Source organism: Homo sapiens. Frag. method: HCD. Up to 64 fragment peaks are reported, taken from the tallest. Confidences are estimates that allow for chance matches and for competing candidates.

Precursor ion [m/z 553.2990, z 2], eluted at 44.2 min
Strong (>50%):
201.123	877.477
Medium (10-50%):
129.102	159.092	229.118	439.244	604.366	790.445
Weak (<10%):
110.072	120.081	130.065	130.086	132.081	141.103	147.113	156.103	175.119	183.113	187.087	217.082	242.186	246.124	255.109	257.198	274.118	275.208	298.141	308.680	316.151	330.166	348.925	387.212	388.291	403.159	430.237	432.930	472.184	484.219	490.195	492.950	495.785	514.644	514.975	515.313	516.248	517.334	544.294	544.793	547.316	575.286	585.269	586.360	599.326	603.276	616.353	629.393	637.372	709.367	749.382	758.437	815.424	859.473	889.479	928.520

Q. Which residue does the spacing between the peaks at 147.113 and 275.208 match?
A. The step is 128.095; lysine (K) has residue mass 128.095 and matches it.

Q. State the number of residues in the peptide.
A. Peptide length = 9 residues.

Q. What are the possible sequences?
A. DLSWSELKK (prob. 0.99)

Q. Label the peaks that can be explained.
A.
129.102  y1-H2O
130.086  y1-NH3
147.113  y1
159.092  imm(W)
201.123  a2
217.082  int. SE
229.118  b2
242.186  int. LK
246.124  int. SW-CO
257.198  y2-H2O
274.118  int. SW
275.208  y2
298.141  b3-H2O
316.151  b3
330.166  int. SEL
387.212  y6-NH3²⁺
388.291  y3
403.159  int. WSE
430.237  y7-H2O²⁺
439.244  y7²⁺
484.219  b4-H2O
490.195  int. SWSE
495.785  y8²⁺
516.248  int. WSEL
517.334  y4
544.294  precursor-H2O²⁺
544.793  precursor-H2O²⁺+i
586.360  y5-H2O
604.366  y5
790.445  y6
859.473  y7-H2O
877.477  y7

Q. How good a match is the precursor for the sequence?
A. Calculated m/z: 553.2980; error: +1.7 ppm.